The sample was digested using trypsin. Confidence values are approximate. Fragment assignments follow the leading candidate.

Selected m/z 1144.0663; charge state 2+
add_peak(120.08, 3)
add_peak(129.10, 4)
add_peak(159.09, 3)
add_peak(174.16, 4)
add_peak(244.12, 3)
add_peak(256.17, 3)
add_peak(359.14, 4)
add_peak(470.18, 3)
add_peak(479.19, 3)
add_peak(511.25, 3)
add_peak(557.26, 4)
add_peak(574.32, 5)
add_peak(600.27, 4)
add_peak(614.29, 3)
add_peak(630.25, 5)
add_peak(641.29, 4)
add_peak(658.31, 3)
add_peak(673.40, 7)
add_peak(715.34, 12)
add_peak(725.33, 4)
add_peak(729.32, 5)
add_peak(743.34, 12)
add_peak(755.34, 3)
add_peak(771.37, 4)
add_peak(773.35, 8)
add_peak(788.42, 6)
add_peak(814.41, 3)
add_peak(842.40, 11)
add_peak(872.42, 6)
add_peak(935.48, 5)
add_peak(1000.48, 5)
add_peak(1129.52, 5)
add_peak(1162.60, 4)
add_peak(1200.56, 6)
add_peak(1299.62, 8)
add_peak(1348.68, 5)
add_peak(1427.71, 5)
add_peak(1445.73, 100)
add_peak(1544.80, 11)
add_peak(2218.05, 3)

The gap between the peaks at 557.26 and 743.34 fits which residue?
Delta = 186.08; match: tryptophan (W) (residue mass 186.08).

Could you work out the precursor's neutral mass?
2286.118 Da, which is the difference m/z − 1.00728 multiplied by 2.

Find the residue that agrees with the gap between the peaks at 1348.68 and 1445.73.
Delta = 97.05; match: proline (P) (residue mass 97.05).

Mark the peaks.
y13 = 1445.73 | b7 = 743.34 | a7 = 715.34 | b8 = 842.40 | y14 = 1544.80 | y6 = 673.40 | y7 = 788.42 | y13-H2O = 1427.71 | y8 = 935.48 | y5 = 574.32 | y12 = 1348.68 | y1-H2O = 129.10 | b7-H2O = 725.33 | b6 = 557.26 | internal DGW = 359.14 | internal PGENL = 511.25 | W immonium = 159.09 | a8 = 814.41 | F immonium = 120.08 | b3 = 256.17

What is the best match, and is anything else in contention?
AAIEDGWVPGENLFDVQEAVK (prob. 99%)

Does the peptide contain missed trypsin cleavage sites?
No.

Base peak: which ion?
m/z 1445.73 is labelled y13, which refers to the last 13 residues (PGENLFDVQEAVK), charge 1+.

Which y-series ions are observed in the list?
y5, y6, y7, y8, y12, y13 and y14.